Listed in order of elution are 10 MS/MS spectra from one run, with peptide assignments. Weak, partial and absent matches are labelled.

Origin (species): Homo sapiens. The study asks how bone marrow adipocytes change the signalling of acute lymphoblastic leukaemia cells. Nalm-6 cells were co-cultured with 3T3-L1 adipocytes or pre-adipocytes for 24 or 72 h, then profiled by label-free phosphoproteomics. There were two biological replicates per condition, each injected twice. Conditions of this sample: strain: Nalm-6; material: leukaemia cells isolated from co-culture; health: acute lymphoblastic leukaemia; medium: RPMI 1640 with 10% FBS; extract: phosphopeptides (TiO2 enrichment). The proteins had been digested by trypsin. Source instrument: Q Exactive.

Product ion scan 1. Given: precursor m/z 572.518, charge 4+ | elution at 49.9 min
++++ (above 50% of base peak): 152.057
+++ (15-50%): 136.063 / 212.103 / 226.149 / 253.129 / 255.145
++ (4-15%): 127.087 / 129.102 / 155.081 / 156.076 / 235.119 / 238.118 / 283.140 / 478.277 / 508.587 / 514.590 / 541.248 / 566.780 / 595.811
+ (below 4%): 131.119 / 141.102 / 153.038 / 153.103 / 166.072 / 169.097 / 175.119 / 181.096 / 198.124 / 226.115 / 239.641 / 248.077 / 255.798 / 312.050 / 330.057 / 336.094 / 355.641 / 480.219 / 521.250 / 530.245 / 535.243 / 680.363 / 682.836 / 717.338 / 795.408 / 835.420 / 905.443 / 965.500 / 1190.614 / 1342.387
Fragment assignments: 127.087 -> a2, 155.081 -> b2, 156.076 -> y1, 212.103 -> b3, 235.119 -> y2-H2O, 239.641 -> y4^2+, 253.129 -> y2, 255.145 -> a4, 283.140 -> b4, 336.094 -> internal-PAS[Phospho], 478.277 -> y4, 480.219 -> internal-PSASH, 595.811 -> y11^2+, 680.363 -> y6, 795.408 -> y7, 835.420 -> y16^2+, 905.443 -> y18-H3PO4^2+, 965.500 -> y9, 1190.614 -> y11
Proposed sequence: GPGAPAS[Phospho]PSASHPQGLDTTPKPH
ID confidence: 95%
Explained intensity: 39% | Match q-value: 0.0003 | Residues whose order the peaks leave open: G1-P2, P5-S7, P8-H12, P13-Q14, G15-L16, P20-K21

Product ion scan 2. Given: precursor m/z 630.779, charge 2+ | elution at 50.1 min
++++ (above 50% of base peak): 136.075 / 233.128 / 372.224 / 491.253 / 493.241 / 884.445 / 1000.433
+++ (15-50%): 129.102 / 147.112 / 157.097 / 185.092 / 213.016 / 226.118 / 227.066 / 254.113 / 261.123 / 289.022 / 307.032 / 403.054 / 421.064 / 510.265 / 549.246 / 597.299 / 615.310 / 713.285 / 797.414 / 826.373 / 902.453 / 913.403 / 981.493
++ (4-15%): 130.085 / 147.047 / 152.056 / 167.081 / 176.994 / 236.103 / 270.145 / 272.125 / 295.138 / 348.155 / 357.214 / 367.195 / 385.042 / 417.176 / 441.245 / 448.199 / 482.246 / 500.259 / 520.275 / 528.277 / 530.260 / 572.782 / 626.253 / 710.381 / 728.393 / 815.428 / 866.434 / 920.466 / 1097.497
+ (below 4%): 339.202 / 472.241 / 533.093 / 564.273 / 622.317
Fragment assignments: 129.102 -> y1-H2O, 130.085 -> y1-NH3, 136.075 -> imm(Y), 147.112 -> y1, 157.097 -> internal-PS-CO, 167.081 -> internal-PS-H2O, 185.092 -> internal-PS, 226.118 -> internal-PQ, 233.128 -> a2, 254.113 -> internal-PSS-H2O, 261.123 -> b2, 272.125 -> internal-PSS, 348.155 -> b3, 372.224 -> y3, 417.176 -> b4-H2O, 441.245 -> y4-H3PO4, 448.199 -> y8-H2O^2+, 472.241 -> internal-PSSIS, 500.259 -> y10-H3PO4^2+, 528.277 -> y5-H3PO4, 530.260 -> b5-H2O, 549.246 -> y10^2+, 615.310 -> y6-H3PO4, 626.253 -> y5, 713.285 -> y6, 728.393 -> y7-H3PO4, 815.428 -> y8-H3PO4, 826.373 -> y7, 902.453 -> y9-H3PO4, 913.403 -> y8, 1000.433 -> y9
Proposed sequence: YPSSISSS[Phospho]PQK
ID confidence: 95%
Competing matches: YPSSISS[Phospho]SPQK - 5%
Explained intensity: 54% | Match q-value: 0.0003 | Residues whose order the peaks leave open: S7-S8, P9-Q10

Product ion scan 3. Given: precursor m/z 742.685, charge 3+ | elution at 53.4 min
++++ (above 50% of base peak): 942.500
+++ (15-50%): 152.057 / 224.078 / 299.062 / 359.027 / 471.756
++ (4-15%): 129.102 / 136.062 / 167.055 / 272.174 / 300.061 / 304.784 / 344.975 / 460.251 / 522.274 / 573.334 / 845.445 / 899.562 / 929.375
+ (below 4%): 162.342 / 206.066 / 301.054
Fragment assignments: 272.174 -> y2, 460.251 -> y4, 471.756 -> y9^2+, 522.274 -> y10^2+, 573.334 -> y5, 845.445 -> y8, 942.500 -> y9
Proposed sequence: SKS[Phospho]PASTSSVNGTPGSQLSTPR
ID confidence: 40%
Competing matches: S[Phospho]KSPASTSSVNGTPGSQLSTPR - 15%; SKSPASTSS[Phospho]VNGTPGSQLSTPR - 10%; SKSPAS[Phospho]TSSVNGTPGSQLSTPR - 10%

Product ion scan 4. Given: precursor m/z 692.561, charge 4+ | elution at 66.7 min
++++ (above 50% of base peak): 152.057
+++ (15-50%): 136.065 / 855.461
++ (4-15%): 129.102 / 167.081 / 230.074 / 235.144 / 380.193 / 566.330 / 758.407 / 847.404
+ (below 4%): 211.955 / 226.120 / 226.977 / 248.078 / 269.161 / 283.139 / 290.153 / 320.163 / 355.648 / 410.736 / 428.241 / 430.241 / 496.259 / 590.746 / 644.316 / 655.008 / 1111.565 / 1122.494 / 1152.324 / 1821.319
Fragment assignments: 167.081 -> b2-H3PO4, 428.241 -> y8^2+, 430.241 -> y4, 590.746 -> b11-H3PO4^2+, 758.407 -> y7, 855.461 -> y8, 1111.565 -> y22-NH3^2+
Proposed sequence: S[Phospho]PS[Phospho]PPTQHTGQPPGQPSAPSQLSAPR
ID confidence: 45%
Competing matches: S[Phospho]PSPPTQHT[Phospho]GQPPGQPSAPSQLSAPR - 5%; S[Phospho]PSPPT[Phospho]QHTGQPPGQPSAPSQLSAPR - 5%

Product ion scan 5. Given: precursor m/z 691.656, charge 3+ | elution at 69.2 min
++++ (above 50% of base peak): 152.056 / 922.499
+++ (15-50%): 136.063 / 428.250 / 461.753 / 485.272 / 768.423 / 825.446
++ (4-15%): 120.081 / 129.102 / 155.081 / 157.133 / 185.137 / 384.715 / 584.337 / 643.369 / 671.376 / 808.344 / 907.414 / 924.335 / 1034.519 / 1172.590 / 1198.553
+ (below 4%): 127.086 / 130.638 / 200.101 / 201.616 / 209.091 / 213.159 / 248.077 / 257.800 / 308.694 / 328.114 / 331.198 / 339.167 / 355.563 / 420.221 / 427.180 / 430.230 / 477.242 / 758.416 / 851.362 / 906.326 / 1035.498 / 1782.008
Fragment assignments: 127.086 -> internal-PG-CO, 129.102 -> y1-H2O, 155.081 -> internal-PG, 157.133 -> a2, 328.114 -> internal-PDD, 331.198 -> y3, 339.167 -> internal-PGPS, 384.715 -> y8^2+, 427.180 -> internal-PDDV, 428.250 -> y4, 430.230 -> b5, 461.753 -> y10^2+, 485.272 -> y5, 584.337 -> y6, 671.376 -> y7, 768.423 -> y8, 825.446 -> y9, 906.326 -> b9-H2O, 922.499 -> y10, 924.335 -> b9
Proposed sequence: ALSGTS[Phospho]PDDVQPGPSVGPPSK
ID confidence: 98%
Explained intensity: 55% | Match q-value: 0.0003 | Residues whose order the peaks leave open: A1-T5, S6-D9, V10-Q11, P19-K21

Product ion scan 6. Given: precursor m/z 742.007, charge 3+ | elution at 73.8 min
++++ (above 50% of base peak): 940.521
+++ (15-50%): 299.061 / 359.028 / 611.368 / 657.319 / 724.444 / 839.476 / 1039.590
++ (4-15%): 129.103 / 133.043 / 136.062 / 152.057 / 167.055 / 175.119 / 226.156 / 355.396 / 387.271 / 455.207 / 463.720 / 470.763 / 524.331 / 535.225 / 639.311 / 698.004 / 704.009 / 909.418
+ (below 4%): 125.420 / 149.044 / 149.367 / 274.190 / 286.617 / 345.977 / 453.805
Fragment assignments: 133.043 -> imm(C(cam)), 175.119 -> y1, 226.156 -> b2, 274.190 -> y2, 387.271 -> y3, 470.763 -> y8^2+, 524.331 -> y4, 611.368 -> y5, 639.311 -> b7-H2O, 657.319 -> b7, 724.444 -> y6, 839.476 -> y7, 940.521 -> y8, 1039.590 -> y9
Proposed sequence: KPTDGASSS[Phospho]NC[Carbamidomethyl]VTDISHLVR
ID confidence: 30%
Competing matches: KPTDGASS[Phospho]SNC[Carbamidomethyl]VTDISHLVR - 25%; KPT[Phospho]DGASSSNC[Carbamidomethyl]VTDISHLVR - 25%; KPTDGAS[Phospho]SSNC[Carbamidomethyl]VTDISHLVR - 15%

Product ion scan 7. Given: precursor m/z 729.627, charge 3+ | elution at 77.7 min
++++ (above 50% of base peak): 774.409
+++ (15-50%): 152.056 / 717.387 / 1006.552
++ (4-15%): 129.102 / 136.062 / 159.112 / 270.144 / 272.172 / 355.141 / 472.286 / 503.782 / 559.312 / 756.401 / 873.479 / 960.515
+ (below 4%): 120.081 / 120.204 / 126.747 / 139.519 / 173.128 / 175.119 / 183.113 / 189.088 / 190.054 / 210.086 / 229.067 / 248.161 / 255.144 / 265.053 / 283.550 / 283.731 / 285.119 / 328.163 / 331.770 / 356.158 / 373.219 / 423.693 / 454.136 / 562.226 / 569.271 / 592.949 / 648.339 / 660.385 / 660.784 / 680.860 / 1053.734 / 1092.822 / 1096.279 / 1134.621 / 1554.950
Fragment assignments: 175.119 -> y1, 189.088 -> b2, 255.144 -> y2-NH3, 272.172 -> y2, 373.219 -> y3, 472.286 -> y4, 717.387 -> y7, 756.401 -> y8-H2O, 774.409 -> y8, 873.479 -> y9, 960.515 -> y10
Proposed sequence: TSS[Phospho]TC[Carbamidomethyl]SNES[Phospho]LSVGGTSVTPR
ID confidence: 25%
Competing matches: TSS[Phospho]TC[Carbamidomethyl]S[Phospho]NESLSVGGTSVTPR - 20%; TSSTC[Carbamidomethyl]S[Phospho]NES[Phospho]LSVGGTSVTPR - 10%; TSST[Phospho]C[Carbamidomethyl]SNES[Phospho]LSVGGTSVTPR - 10%

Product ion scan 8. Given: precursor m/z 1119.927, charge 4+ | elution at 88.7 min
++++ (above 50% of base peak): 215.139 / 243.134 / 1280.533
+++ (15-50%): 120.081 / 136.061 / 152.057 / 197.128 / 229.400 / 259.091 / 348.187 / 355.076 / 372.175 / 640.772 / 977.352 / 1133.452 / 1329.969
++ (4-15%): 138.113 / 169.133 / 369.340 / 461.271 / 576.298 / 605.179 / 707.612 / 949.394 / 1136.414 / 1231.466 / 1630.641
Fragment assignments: 120.081 -> imm(F), 169.133 -> internal-PV-CO, 197.128 -> internal-PV, 215.139 -> a2, 243.134 -> b2, 259.091 -> internal-EE, 348.187 -> y3, 372.175 -> b3, 461.271 -> y4, 576.298 -> y5, 640.772 -> y11-H3PO4^2+, 1133.452 -> y10-H3PO4, 1280.533 -> y11-H3PO4, 1630.641 -> b14
Proposed sequence: IEEPVSMEMDNHMSDKDESC[Carbamidomethyl]YDNAEAAFS[Phospho]DDEEDLNSK
ID confidence: 55%

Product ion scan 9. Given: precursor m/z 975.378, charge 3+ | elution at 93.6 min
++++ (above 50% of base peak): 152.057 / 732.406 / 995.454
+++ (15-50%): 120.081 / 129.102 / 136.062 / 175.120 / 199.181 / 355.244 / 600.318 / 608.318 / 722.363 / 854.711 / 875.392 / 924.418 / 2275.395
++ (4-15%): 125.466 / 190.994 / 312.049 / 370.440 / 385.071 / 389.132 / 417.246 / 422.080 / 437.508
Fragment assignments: 120.081 -> imm(F), 175.120 -> y1, 199.181 -> a2, 608.318 -> y5, 722.363 -> y6, 924.418 -> y8, 995.454 -> y9
Proposed sequence: LIS[Phospho]METSSSSDDSC[Carbamidomethyl]DSFASDNFANTR
ID confidence: 10%
Competing matches: LISMETSSSSDDS[Phospho]C[Carbamidomethyl]DSFASDNFANTR - 10%; LISMETS[Phospho]SSSDDSC[Carbamidomethyl]DSFASDNFANTR - 5%; LISMETSS[Phospho]SSDDSC[Carbamidomethyl]DSFASDNFANTR - 5%

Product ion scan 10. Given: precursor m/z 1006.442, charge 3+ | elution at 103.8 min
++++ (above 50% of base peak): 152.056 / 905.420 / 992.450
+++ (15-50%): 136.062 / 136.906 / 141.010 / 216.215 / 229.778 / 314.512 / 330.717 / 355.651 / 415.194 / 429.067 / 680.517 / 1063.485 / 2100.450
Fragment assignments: 905.420 -> y8, 992.450 -> y9, 1063.485 -> y10
Proposed sequence: SVITYS[Phospho]PTTGTC[Carbamidomethyl]QMSLFASPTSSEEQK
ID confidence: 20%
Competing matches: SVITYSPTTGTC[Carbamidomethyl]QMS[Phospho]LFASPTSSEEQK - 10%; S[Phospho]VITYSPTTGTC[Carbamidomethyl]QMSLFASPTSSEEQK - 10%; SVITY[Phospho]SPTTGTC[Carbamidomethyl]QMSLFASPTSSEEQK - 5%